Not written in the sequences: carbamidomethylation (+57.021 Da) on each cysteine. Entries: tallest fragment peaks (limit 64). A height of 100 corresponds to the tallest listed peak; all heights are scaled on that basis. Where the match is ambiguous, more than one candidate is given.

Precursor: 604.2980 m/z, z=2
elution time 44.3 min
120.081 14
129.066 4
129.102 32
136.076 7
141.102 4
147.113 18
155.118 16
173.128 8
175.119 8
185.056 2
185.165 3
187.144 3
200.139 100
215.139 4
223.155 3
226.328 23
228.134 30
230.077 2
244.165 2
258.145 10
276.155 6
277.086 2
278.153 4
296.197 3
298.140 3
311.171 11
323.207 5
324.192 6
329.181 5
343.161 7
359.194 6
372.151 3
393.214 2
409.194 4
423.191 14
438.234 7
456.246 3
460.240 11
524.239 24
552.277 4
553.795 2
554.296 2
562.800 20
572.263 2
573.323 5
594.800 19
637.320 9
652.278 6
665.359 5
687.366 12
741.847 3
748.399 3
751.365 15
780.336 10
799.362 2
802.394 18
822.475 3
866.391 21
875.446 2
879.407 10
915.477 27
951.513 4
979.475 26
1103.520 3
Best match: NLTVQQDMMK
Confidence: 0.90
Formula: C49H86N14O17S2; Calculated mass: 1206.5737 Da; Explained intensity: 36%
Matched peaks:
* 200.139 = a2
* 129.102 = y1-H2O
* 228.134 = b2
* 147.113 = y1
* 311.171 = b3-H2O
* 879.407 = y7
* 780.336 = y6
* 652.278 = y5
* 329.181 = b3
* 409.194 = y3
* 278.153 = y2
* 372.151 = int QQD

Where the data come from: The sample was prepared from Rattus norvegicus. Visual cortex homogenized in 8 M urea, reduced, alkylated, trypsin digested, C18 cleanup; nanoLC on PepMap Neo C18 with Orbitrap Exploris 480, positive mode, DDA (90 min gradient) and DIA (60 min, variable 8 m/z windows). The sample: strain: Brown Norway; material: visual cortex. Protease: trypsin. Source instrument: Orbitrap Exploris 480.